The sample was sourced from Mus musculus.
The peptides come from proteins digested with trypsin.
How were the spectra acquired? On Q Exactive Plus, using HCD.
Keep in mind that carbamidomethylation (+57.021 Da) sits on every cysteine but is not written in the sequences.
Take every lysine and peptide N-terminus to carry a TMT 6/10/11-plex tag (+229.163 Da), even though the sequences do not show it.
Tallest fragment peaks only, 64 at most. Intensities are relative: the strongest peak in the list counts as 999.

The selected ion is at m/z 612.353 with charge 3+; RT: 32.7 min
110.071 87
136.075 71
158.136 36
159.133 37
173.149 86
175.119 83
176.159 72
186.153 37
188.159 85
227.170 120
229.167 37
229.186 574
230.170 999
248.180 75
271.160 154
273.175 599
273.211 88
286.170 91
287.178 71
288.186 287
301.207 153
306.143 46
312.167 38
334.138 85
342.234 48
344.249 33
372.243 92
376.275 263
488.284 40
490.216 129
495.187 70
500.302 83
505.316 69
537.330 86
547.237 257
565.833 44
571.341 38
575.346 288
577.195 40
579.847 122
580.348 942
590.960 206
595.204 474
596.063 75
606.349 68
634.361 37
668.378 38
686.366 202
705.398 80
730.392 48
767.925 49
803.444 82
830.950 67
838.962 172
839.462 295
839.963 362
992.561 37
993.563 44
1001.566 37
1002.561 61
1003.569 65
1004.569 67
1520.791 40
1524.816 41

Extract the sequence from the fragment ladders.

The precursor ion (m/z 612.353, charge 3+) has a neutral mass of 1834.037 Da.

Reading from the C-terminal end, the y series starts at water plus a proton (19.018):
y1 376.275: +357.257 = K(+229.16)
y2 505.316: +129.041 = E
y3 634.361: +129.045 = E
y4 705.398: +71.037 = A
Remainder from the last y ion to MH+: 1129.65 = residues left unassigned

b ladder from the N-terminus, baseline proton = 1.007:
b1 301.207: +300.200 = A with the terminal +229.16
b2 372.243: +71.036 = A
b3 500.302: +128.059 = Q
b4 571.341: +71.039 = A
b5 686.366: +115.025 = D

Across the two ladders, b 686.366 to the complement of y 705.398: 444.29 = possibly K(+229.16) + S

Together the steps give AAQAD<gap 444.29>AEEK, with each open stretch written as its mass.

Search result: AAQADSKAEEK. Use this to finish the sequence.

444.29 = SK[+229.1629] (calculated 444.290)
Calculated mass 1834.040 Da; observed 1834.037 Da.

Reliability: very high
Fragment matches:
y1	376.275
y2	505.316
y3	634.361
y4	705.398
y6^2	575.346
y8^2	668.378
y10^2	767.925
b1	301.207
b2	372.243
b3	500.302
b4	571.341
b5	686.366
b7^2	565.833
b10^2	730.392
a1	273.211
a2	344.249
precursor-H2O^3	606.349
tag ion	230.170